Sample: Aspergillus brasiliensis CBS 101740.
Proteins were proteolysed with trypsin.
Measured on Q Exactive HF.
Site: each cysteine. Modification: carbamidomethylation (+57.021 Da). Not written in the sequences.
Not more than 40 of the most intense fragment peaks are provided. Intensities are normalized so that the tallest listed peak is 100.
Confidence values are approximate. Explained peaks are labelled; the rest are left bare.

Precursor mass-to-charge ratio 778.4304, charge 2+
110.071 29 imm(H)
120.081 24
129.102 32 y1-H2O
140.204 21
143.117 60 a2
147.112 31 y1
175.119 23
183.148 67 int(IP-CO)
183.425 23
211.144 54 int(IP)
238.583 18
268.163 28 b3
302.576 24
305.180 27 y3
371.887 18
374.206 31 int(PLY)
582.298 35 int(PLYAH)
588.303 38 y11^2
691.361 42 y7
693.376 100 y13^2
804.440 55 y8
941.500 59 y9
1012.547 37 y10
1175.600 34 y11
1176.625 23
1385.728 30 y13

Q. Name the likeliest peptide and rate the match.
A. GIPLYAHISDLAGTK (0.99)

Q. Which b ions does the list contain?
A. b3.